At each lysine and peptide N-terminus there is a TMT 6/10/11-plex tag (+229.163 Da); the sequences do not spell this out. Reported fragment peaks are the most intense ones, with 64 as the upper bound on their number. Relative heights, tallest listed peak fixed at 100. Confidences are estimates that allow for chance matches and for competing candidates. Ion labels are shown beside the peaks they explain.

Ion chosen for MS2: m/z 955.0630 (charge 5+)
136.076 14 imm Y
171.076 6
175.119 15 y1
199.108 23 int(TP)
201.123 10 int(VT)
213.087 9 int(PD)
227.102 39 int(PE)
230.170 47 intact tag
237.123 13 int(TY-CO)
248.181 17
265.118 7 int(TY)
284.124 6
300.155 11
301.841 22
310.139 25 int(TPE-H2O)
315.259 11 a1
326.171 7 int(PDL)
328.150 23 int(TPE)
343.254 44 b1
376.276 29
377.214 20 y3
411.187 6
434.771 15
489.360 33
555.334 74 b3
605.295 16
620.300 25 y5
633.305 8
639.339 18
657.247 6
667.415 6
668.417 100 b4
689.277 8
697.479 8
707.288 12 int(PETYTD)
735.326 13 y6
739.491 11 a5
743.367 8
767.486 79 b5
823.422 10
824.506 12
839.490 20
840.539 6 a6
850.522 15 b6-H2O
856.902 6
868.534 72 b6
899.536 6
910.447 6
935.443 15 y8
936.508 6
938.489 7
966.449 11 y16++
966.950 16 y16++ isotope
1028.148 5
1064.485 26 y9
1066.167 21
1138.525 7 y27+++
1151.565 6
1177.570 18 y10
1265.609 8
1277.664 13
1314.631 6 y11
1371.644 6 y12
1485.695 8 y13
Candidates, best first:
  LPDLVTPETYTDPSDN(+0.98)QDKHNPWYNGHIETVDQDTTR - very weak
  LPDLVTPETYTDPSDNQDKHNPWYNGHIETVDQDTTR with an M+1 precursor - very weak
  LPDLVTPETYTDPSDNQDKHN(+0.98)PWYNGHIETVDQDTTR - very weak
  LPDLVTPETYTDPSDNQDKHNPWYN(+0.98)GHIETVDQDTTR - very weak

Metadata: Sample: Haliotis discus hannai. The protease here was trypsin. MS/MS on LTQ FT, fragmentation by HCD.